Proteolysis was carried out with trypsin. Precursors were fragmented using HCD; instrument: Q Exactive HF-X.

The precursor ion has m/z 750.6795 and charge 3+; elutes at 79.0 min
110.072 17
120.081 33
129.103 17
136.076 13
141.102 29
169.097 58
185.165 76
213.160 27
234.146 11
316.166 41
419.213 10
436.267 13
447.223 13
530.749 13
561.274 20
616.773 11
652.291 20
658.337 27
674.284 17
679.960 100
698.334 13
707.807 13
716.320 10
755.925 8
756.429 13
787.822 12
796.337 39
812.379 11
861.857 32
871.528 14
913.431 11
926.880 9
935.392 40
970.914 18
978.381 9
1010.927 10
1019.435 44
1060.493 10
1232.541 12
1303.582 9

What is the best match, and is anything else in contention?
VIPAFMC(cam)QAGDFTNHNGTGGR (confidence 99%)

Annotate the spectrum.
imm H at 110.072, imm F at 120.081, int PA-CO at 141.102, int PA at 169.097, a2 at 185.165, b2 at 213.160, int PAF at 316.166, y10^2 at 530.749, y6 at 561.274, y12^2 at 616.773, y13^2 at 652.291, y19^3 at 679.960, y7 at 698.334, y14-NH3^2 at 707.807, y14^2 at 716.320, y15-NH3^2 at 787.822, y15^2 at 796.337, y8 at 812.379, y16^2 at 861.857, y9 at 913.431, y17-NH3^2 at 926.880, y17^2 at 935.392, y18^2 at 970.914, y19-NH3^2 at 1010.927, y19^2 at 1019.435, y10 at 1060.493, y12 at 1232.541, y13 at 1303.582